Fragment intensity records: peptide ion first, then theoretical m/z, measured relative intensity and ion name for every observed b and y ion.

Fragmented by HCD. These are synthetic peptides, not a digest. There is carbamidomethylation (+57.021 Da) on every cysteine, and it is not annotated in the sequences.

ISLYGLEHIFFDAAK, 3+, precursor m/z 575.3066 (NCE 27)
147.113 32 y1
201.123 138 b2
218.150 15 y2
289.187 57 y3
314.207 16 b3
404.214 20 y4
474.751 32 y8++
534.292 5 b5
539.272 15 y9++
551.282 27 y5
595.814 30 y10++
624.325 326 y11++
698.351 81 y6
705.856 574 y12++
762.398 664 y13++
805.914 999 y14++
811.435 71 y7
913.478 20 b8
948.494 74 y8
1077.536 38 y9
1190.620 5 y10
1247.642 37 y11
1410.705 5 y12

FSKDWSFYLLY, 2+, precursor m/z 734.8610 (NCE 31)
182.081 583 y1
235.108 153 b2
295.165 999 y2
363.203 44 b3
408.249 37 y3
449.708 58 b7++
478.230 151 b4
531.240 158 b8++
571.313 13 y4
587.782 69 b9++
644.324 13 b10++
664.309 170 b5
751.341 106 b6
898.409 392 b7
1061.473 588 b8
1174.557 522 b9
1234.614 14 y9
1287.641 49 b10

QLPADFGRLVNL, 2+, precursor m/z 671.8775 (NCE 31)
132.102 31 y1
242.150 119 b2
246.145 57 y2
551.306 261 y10++
671.420 177 y6
818.488 235 y7
933.515 214 y8
1004.552 141 y9
1097.610 38 b10
1101.605 999 y10

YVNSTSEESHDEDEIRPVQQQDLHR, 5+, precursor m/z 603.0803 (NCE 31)
175.119 251 y1
213.135 58 y3++
263.139 680 b2
270.648 26 y4++
312.178 119 y2
377.182 109 b3
398.707 26 y6++
425.262 295 y3
463.928 57 y11+++
540.289 320 y4
545.285 22 y13+++
560.797 40 y9++
638.847 64 y10++
668.347 207 y5
672.328 296 y16+++
695.389 197 y11++
701.339 254 y17+++
739.329 95 b19+++
744.353 189 y18+++
759.910 120 y12++
782.016 162 b20+++
787.367 263 y19+++
796.406 103 y6
816.378 999 y20+++
850.060 697 y21+++
879.071 311 y22+++
881.945 121 y14++
917.085 59 y23+++
939.459 240 y15++
1007.988 63 y16++
1051.504 60 y17++

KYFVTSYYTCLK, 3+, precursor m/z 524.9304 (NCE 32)
147.113 99 y1
260.197 166 y2
261.141 10 y4++
292.166 31 b2
342.673 61 y5++
420.228 324 y3
424.205 17 y6++
439.234 176 b3
521.275 899 y4
538.302 278 b4
639.350 72 b5
684.339 999 y5
726.382 206 b6
847.402 258 y6
889.445 108 b7
934.434 195 y7
1035.482 23 y8
1052.509 6 b8

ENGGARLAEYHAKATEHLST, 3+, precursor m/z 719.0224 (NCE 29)
120.066 165 y1
207.098 210 y2
547.783 163 y10++
586.283 429 y5
599.784 621 b11++
629.315 221 y11++
635.302 832 b12++
699.350 271 b13++
758.368 263 y7
849.913 276 b16++
886.463 212 y8
898.438 832 b9
899.466 419 y16++
918.443 999 b17++
957.500 338 y9
1061.501 953 b10